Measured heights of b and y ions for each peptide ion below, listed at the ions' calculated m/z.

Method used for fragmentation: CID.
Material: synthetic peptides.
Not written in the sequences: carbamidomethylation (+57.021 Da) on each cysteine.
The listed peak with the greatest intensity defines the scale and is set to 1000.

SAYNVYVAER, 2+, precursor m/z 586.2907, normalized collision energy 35
    175.12 [40] y1
    304.16 [107] y2
    322.14 [67] b3
    368.70 [13] y6^2
    375.20 [267] y3
    425.72 [13] y7^2
    436.18 [67] b4
    474.27 [240] y4
    507.26 [387] y8^2
    535.25 [467] b5
    542.77 [133] y9^2
    637.33 [1000] y5
    698.31 [107] b6
    736.40 [187] y6
    797.38 [173] b7
    850.44 [253] y7
    868.42 [93] b8
    997.46 [93] b9
    1013.51 [93] y8

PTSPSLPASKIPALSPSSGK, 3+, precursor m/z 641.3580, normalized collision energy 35
    199.11 [20] b2
    286.14 [50] b3
    422.23 [250] y9^2
    475.25 [50] y5
    478.77 [120] y10^2
    483.77 [20] b10^2
    540.31 [320] b11^2
    562.28 [60] y6
    583.31 [130] b6
    588.83 [30] b12^2
    624.35 [10] b13^2
    670.38 [210] y14^2
    675.37 [70] y7
    726.92 [30] y15^2
    746.40 [50] y8
    751.40 [30] b8
    770.44 [30] y16^2
    818.97 [310] y17^2
    838.43 [40] b9
    843.46 [1000] y9
    862.48 [590] y18^2
    913.01 [130] y19^2
    956.54 [60] y10
    966.53 [130] b10
    1079.61 [100] b11

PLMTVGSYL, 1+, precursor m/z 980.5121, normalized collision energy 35
    342.18 [114] b3
    439.22 [29] y4
    443.23 [314] b4
    538.29 [143] y5
    542.30 [343] b5
    599.32 [200] b6
    639.33 [343] y6
    686.35 [257] b7
    770.38 [286] y7
    849.42 [1000] b8
    883.46 [29] y8

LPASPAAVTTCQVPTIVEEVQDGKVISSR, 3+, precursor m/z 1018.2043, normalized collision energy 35
    349.18 [40] y3
    369.21 [70] b4
    431.24 [20] y8^2
    462.27 [40] y4
    466.27 [20] b5
    495.27 [60] y9^2
    537.30 [40] b6
    544.81 [50] y10^2
    561.34 [100] y5
    608.34 [40] b7
    609.33 [70] y11^2
    673.85 [40] y12^2
    689.43 [60] y6
    707.41 [200] b8
    723.38 [50] y13^2
    746.45 [220] y7
    808.46 [90] b9
    830.45 [80] y15^2
    861.48 [140] y8
    878.98 [500] y16^2
    909.50 [100] b10
    928.51 [260] y17^2
    989.54 [170] y9
    992.54 [210] y18^2
    1072.55 [300] y19^2
    1088.61 [100] y10
    1123.08 [300] y20^2
    1173.60 [1000] y21^2
    1197.59 [90] b12
    1217.65 [90] y11
    1223.14 [380] y22^2
    1246.64 [50] b24^2
    1258.65 [190] y23^2
    1294.17 [110] y24^2
    1296.66 [240] b13
    1342.70 [870] y25^2
    1346.69 [140] y12
    1386.22 [120] y26^2
    1393.71 [10] b14
    1396.23 [40] b27^2
    1421.73 [150] y27^2
    1439.75 [70] b28^2
    1445.76 [120] y13
    1470.26 [20] y28^2
    1494.76 [30] b15
    1558.84 [10] y14
    1659.89 [20] y15
    1756.94 [110] y16

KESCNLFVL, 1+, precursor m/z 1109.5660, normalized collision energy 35
    505.21 [10] b4
    605.37 [40] y5
    619.25 [30] b5
    732.33 [180] b6
    852.43 [10] y7
    879.40 [370] b7
    978.47 [1000] b8

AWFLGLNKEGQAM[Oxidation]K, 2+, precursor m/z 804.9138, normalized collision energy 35
    258.12 [278] b2
    294.15 [56] y2
    365.19 [56] y3
    405.19 [500] b3
    518.28 [167] b4
    530.28 [111] b9^2
    546.28 [167] y10^2
    550.27 [333] y5
    575.30 [167] b5
    602.82 [444] y11^2
    658.34 [167] b12^2
    676.36 [667] y12^2
    679.31 [278] y6
    688.38 [278] b6
    731.86 [111] b13^2
    769.40 [167] y13^2
    921.45 [500] y8
    930.52 [111] b8
    1034.53 [278] y9
    1059.56 [333] b9
    1091.55 [1000] y10
    1116.58 [56] b10
    1204.64 [278] y11
    1244.64 [167] b11
    1315.68 [111] b12
    1351.70 [111] y12
    1462.71 [56] b13

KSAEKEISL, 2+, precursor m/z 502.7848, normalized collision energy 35
    216.13 [54] b2
    219.13 [406] y2
    332.22 [54] y3
    393.72 [162] b7^2
    395.22 [135] y7^2
    416.21 [135] b4
    437.24 [297] b8^2
    544.31 [135] b5
    589.36 [135] y5
    673.35 [81] b6
    718.40 [108] y6
    786.44 [541] b7
    789.44 [378] y7
    873.47 [54] b8
    876.47 [1000] y8

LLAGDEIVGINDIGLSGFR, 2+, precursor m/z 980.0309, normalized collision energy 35
    379.21 [40] y3
    466.24 [110] y4
    470.26 [30] b5
    579.32 [40] y5
    599.30 [60] b6
    636.35 [310] y6
    712.39 [110] b7
    749.43 [340] y7
    811.46 [220] b8
    831.43 [20] y16^2
    864.46 [90] y8
    866.95 [40] y17^2
    868.48 [130] b9
    1091.58 [130] y10
    1095.60 [30] b11
    1148.61 [1000] y11
    1210.63 [50] b12
    1247.67 [480] y12
    1323.72 [90] b13
    1360.76 [90] y13
    1380.74 [20] b14
    1489.80 [40] y14
    1493.82 [40] b15
    1580.85 [20] b16
    1661.85 [10] y16

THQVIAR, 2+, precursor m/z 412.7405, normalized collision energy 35
    175.12 [50] y1
    239.11 [560] b2
    246.16 [40] y2
    359.24 [80] y3
    362.22 [250] y6^2
    367.17 [170] b3
    458.31 [250] y4
    466.24 [60] b4
    579.32 [20] b5
    586.37 [1000] y5
    650.36 [20] b6

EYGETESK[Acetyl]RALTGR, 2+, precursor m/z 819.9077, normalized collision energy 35
    333.19 [70] y3
    350.13 [20] b3
    422.26 [20] y7^2
    446.27 [70] y4
    465.78 [370] y8^2
    517.31 [220] y5
    530.30 [30] y9^2
    561.76 [50] b9^2
    580.82 [670] y10^2
    645.34 [30] y11^2
    673.41 [170] y6
    704.34 [20] b12^2
    709.27 [10] b6
    755.39 [1000] y13^2
    796.30 [30] b7
    930.55 [90] y8
    1122.51 [90] b9
    1193.54 [40] b10
    1289.68 [30] y11
    1306.63 [80] b11
    1407.68 [40] b12
    1464.70 [100] b13

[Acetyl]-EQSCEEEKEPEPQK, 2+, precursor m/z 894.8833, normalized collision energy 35
    275.17 [20] y2
    300.12 [100] b2
    372.22 [940] y3
    387.15 [130] b3
    501.27 [30] y4
    547.18 [50] b4
    596.23 [10] b9^2
    598.32 [1000] y5
    621.80 [10] y10^2
    676.22 [60] b5
    701.81 [140] y11^2
    709.27 [420] b11^2
    727.36 [290] y6
    745.33 [330] y12^2
    805.27 [120] b6
    809.36 [310] y13^2
    821.83 [10] b13^2
    855.46 [520] y7
    934.31 [90] b7
    984.50 [350] y8
    1062.40 [30] b8
    1113.54 [320] y9
    1191.45 [960] b9
    1242.58 [220] y10
    1288.50 [30] b10
    1402.62 [110] y11
    1417.54 [830] b11
    1489.65 [140] y12
    1514.60 [10] b12
    1642.65 [70] b13